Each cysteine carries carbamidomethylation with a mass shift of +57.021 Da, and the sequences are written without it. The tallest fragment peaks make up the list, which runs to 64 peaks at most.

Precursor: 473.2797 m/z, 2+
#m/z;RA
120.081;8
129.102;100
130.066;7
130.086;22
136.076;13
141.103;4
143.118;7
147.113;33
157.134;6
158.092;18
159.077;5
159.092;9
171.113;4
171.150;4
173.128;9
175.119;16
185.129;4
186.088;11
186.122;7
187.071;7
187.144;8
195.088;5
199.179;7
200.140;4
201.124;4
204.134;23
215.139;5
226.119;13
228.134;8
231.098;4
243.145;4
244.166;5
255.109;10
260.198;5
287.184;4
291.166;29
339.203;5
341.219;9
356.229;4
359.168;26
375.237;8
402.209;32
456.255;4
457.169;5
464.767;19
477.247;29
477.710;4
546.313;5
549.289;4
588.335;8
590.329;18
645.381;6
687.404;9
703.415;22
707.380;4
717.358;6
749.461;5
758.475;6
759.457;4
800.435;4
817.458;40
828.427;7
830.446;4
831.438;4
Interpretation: KNLLWSGK (99%)
PTMs: none | Molecular formula: C44H72N12O11 | Cleavages seen: 7 of 7 | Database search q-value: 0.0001 | Source protein: Apolipoprotein M (apom, A0A8C4ENL3) | Taxon: Dicentrarchus labrax | Precursor neutral mass: 944.545 Da | Order taken from the database: none
Peak labels:
- y1-H2O, 129.10
- y1-NH3, 130.09
- y1, 147.11
- immonium W, 159.09
- y2-H2O, 186.12
- y2, 204.13
- b2-NH3, 226.12
- b2, 243.15
- y3, 291.17
- b3-NH3, 339.20
- internal NLL, 341.22
- b3, 356.23
- prec-NH3 2+, 464.77
- y4, 477.25
- y5, 590.33
- y6, 703.42
- y7-NH3, 800.44
- y7, 817.46

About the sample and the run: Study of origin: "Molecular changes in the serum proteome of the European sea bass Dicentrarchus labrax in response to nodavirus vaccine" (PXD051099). organism=Dicentrarchus labrax. Serum proteins run briefly into SDS-PAGE, excised as a single band, trypsin digested; peptides separated by reverse-phase nanoLC (Vanquish Neo) and analysed label-free on an Orbitrap Exploris 480. Peptides were produced with trypsin as the protease. The experiment used Orbitrap Exploris 480 as its mass spectrometer.